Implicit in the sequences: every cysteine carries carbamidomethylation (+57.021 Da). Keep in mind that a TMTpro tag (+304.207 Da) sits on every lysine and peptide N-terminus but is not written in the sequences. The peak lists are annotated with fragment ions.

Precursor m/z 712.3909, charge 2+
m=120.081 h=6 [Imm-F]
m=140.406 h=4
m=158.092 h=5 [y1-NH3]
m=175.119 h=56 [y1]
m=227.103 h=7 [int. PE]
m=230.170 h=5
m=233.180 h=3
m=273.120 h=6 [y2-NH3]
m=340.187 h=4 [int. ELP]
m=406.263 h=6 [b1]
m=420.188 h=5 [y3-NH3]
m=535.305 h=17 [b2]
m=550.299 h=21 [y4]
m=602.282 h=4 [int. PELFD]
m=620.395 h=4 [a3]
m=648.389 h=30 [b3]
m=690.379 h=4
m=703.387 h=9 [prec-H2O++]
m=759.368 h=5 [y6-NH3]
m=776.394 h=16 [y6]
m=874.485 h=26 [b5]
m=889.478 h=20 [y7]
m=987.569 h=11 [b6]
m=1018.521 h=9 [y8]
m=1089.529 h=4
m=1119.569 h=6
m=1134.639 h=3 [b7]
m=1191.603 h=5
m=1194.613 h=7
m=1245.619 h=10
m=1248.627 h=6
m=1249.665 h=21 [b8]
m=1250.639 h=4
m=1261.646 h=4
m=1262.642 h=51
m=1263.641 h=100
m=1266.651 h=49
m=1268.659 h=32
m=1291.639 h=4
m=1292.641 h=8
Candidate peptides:
1. TELPELFDR - 99%
Mods: only the fixed ones; Formula: C58[13C]7H103N13[15N]2O20; Calculated monoisotopic mass: 1422.7679 Da; Precursor error: -0.5 ppm; Explained intensity: 49%; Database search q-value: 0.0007; Protein: Tyrosine--tRNA ligase, mitochondrial (Yars2, Q8BYL4); Taxon: Mus musculus; Neutral mass: 1422.767 Da

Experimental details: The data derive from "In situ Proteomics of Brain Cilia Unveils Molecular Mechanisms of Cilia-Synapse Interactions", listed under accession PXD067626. The sample is from Mus musculus. Experimental condition: extract: streptavidin-enriched biotinylated proteins; fraction: fraction 4. Proteolytic enzyme: trypsin. Precursor fragmentation: HCD.